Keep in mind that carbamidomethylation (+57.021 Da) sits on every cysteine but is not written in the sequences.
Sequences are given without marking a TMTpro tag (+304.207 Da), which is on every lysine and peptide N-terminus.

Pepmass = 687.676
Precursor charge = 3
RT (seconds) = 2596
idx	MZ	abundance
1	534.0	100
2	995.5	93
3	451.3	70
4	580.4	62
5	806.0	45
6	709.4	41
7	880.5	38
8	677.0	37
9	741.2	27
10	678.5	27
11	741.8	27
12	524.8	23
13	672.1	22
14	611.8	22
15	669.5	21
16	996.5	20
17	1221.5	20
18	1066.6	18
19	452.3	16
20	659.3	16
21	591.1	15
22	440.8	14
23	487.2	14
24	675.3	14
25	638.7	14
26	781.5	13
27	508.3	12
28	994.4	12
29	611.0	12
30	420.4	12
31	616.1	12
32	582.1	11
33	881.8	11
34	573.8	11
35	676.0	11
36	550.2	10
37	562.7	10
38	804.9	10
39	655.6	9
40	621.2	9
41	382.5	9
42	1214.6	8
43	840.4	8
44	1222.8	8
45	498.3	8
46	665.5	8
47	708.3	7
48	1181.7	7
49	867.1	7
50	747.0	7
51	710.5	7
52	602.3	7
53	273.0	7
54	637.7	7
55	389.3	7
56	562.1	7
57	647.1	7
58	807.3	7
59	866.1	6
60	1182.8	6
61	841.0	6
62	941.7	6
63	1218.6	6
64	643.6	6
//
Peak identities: {"451.3": "y1", "580.4": "y2", "709.4": "y3", "840.4": "y4", "1066.6": "y6", "534.0": "y6²⁺", "1181.7": "y7", "781.5": "b4", "880.5": "b5", "995.5": "b6", "498.3": "b6²⁺", "1221.5": "b8", "677.0": "b9²⁺", "741.8": "b10²⁺", "806.0": "b11²⁺", "524.8": "y6-H2O²⁺", "602.3": "b8-H2O²⁺", "452.3": "y1 iso1", "710.5": "y3 iso1", "996.5": "b6 iso1", "1182.8": "y7 iso1"}
Matches:
1. SCTQVDPEMEEK 99%
Modifications: only the fixed ones
Formula: C73[13C]14H143N17[15N]4O31S2
Monoisotopic mass: 2060.0051 Da
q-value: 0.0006
Species: Mus musculus
Order taken from the database: S1-Q4, P7-E8

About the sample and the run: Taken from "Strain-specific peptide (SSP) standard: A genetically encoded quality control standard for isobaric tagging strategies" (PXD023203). Sample from Mus musculus. Sample details: material: liver; mixed channels: liver from 8 mouse strains (129S1/SvImJ, A/J, C57BL/6J, CAST/EiJ, NOD/ShiLtJ, NZO/HlLtJ, PWK/PhJ, WSB/EiJ). Cleavage enzyme: trypsin. The mass spectrometer used was Orbitrap Eclipse, with CID as the fragmentation method. The fragment scans are low resolution (about ±0.5 m/z).